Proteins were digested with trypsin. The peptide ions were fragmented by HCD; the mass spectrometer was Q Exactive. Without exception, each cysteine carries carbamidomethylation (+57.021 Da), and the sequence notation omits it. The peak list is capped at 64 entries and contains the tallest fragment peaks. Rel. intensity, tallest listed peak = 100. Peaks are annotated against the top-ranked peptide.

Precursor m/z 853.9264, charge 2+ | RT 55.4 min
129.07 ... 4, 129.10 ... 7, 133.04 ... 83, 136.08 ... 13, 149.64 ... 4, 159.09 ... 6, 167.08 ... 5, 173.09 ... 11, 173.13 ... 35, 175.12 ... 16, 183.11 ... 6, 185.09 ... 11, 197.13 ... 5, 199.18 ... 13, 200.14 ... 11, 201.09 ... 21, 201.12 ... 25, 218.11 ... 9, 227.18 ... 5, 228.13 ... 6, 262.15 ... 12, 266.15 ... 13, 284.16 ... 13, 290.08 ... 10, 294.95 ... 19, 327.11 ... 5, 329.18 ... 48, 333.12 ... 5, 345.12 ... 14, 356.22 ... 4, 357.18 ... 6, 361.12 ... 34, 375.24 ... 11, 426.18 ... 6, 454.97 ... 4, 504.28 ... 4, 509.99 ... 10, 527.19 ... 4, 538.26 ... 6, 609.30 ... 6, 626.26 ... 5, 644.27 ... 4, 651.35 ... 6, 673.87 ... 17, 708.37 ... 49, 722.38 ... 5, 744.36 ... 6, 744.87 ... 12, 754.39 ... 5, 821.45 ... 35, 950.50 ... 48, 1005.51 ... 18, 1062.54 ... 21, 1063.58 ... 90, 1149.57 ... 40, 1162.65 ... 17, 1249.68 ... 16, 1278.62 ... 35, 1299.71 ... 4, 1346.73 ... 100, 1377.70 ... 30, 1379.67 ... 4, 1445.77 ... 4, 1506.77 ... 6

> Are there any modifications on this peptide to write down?
No, none.

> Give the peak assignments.
175.12 y1 +R, 375.24 y3 +TV, 504.28 y4 +E, 651.35 y5 +F, 708.37 y6 +G, 821.45 y7 +L, 950.50 y8 +E, 1063.58 y9 +L, 1162.65 y10 +V, 1249.68 y11 +S, 1346.73 y12 +P, 673.87 y12²⁺, 1506.77 y13 +C, 201.09 b2 +AE, 361.12 b3 +C, 644.27 b6 +PSV, 744.87 y13-H2O²⁺, 527.19 b5-H2O, 626.26 b6-H2O, 173.09 a2, 333.12 a3, 167.08 internal-PS-H2O, 173.13 internal-TV-CO, 183.11 internal-TV-H2O, 185.09 internal-PS, 201.12 internal-TV, 266.15 internal-PSV-H2O, 284.16 internal-PSV, 290.08 internal-EC, 327.11 internal-CPS-H2O, 345.12 internal-CPS, 356.22 internal-LEL, 133.04 C(cam) immonium

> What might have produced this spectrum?
AECPSVLELGFETVR [high, 99%]

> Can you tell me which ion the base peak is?
The ion y12 accounts for m/z 1346.73: the last 12 residues (PSVLELGFETVR), charge 1+.

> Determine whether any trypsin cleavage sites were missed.
Count: 0.